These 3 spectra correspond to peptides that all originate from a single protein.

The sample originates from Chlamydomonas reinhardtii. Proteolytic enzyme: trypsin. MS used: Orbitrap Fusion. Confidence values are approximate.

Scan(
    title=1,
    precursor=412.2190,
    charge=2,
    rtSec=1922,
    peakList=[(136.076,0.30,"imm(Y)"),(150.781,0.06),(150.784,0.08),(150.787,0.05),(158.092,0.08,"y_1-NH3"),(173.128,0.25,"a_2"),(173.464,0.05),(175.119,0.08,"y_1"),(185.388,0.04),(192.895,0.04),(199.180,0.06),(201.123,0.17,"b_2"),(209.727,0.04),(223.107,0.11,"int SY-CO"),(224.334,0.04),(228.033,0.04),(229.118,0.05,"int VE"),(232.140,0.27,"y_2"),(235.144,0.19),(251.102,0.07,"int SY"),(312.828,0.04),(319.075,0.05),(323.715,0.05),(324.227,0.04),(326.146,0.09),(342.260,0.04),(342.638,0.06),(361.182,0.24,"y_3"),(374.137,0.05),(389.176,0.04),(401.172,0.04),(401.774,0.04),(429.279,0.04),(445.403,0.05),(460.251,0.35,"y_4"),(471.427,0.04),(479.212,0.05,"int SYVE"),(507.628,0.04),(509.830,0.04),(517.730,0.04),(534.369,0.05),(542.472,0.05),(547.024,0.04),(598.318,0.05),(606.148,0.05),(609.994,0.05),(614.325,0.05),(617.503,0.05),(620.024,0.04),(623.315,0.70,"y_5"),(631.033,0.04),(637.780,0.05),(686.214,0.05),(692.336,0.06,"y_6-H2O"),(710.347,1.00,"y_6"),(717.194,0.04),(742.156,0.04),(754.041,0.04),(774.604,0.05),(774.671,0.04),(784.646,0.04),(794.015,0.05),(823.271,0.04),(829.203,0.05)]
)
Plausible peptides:
1. ISYVEGR (99%)

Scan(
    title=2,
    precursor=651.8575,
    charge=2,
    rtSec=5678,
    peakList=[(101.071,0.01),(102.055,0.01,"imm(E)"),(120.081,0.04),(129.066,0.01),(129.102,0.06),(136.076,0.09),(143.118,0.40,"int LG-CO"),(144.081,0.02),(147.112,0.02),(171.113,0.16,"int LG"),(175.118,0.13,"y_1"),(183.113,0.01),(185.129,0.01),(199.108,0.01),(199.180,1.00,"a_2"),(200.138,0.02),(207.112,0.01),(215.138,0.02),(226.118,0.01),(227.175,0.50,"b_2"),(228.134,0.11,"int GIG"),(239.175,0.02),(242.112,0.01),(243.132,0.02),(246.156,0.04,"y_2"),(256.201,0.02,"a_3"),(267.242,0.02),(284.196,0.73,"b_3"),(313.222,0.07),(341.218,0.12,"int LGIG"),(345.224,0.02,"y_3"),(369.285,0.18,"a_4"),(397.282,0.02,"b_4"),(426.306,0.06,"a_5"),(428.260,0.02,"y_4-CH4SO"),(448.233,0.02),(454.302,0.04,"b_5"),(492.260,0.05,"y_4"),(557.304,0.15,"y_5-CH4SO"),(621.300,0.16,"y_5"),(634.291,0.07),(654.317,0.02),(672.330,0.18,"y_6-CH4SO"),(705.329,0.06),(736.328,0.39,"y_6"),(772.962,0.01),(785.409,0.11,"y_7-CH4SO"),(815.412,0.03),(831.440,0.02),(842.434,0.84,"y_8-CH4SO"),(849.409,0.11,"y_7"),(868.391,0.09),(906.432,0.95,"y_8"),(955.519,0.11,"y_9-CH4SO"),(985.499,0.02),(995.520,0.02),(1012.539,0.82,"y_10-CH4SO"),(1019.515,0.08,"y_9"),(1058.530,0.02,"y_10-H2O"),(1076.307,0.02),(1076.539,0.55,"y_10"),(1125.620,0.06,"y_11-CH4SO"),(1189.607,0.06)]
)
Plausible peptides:
1. ILGIGIDEM(ox)VAR (99%)

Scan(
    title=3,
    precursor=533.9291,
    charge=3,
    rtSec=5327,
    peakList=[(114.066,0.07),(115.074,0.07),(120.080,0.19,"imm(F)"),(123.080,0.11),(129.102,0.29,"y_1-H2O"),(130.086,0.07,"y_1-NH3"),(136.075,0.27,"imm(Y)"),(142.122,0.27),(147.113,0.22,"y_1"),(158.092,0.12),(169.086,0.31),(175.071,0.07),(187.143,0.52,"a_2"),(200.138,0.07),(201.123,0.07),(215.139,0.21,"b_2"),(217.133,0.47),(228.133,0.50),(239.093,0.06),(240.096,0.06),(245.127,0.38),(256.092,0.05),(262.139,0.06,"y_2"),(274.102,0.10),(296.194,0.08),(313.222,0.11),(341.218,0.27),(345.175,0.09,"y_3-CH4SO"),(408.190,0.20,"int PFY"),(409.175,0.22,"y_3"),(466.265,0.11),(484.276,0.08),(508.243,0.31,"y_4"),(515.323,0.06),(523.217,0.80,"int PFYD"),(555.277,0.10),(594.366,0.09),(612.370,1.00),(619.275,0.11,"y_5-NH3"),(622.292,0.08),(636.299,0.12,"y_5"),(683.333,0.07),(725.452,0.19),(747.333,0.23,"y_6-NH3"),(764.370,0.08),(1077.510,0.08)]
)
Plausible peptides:
1. ITPFYDVQQVM(ox)DK (99%)

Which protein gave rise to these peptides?
Peptidase M20 dimerisation domain-containing protein (CHLRE_02g105500v5, A8I459).

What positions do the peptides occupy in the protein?
ISYVEGR (65-71), ILGIGIDEMVAR (164-175), ITPFYDVQQVMDK (289-301).

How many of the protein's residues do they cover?
32/437 residues (7%).